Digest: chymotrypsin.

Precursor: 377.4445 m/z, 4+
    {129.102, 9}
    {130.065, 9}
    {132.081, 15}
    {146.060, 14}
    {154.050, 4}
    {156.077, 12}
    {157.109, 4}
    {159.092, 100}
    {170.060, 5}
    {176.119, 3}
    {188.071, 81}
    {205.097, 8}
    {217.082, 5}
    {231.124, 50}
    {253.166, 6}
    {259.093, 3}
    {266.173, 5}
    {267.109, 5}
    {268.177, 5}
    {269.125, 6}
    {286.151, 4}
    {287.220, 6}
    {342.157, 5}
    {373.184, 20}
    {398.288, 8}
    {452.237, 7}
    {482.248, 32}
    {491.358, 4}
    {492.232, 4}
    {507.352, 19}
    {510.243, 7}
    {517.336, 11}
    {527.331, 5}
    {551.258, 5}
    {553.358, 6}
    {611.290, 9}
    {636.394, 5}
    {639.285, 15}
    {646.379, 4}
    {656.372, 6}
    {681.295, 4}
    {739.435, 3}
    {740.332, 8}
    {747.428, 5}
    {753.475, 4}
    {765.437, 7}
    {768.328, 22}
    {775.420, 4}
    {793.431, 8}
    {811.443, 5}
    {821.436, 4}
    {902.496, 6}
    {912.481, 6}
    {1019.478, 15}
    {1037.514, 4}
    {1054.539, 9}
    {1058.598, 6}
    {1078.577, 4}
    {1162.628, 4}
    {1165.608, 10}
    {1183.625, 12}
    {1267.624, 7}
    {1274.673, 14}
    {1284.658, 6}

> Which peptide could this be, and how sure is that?
SERHEEIRKHW
How sure: confident

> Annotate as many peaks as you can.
[(205.097, "y1"), (342.157, "y2"), (739.435, "y5"), (217.082, "b2"), (373.184, "b3"), (510.243, "b4"), (639.285, "b5"), (768.328, "b6"), (1037.514, "b8"), (1165.608, "b9"), (492.232, "b4-H2O"), (1284.658, "b10-H2O"), (482.248, "a4"), (611.290, "a5"), (740.332, "a6"), (398.288, "internal IRK"), (527.331, "internal EIRK"), (159.092, "W immonium")]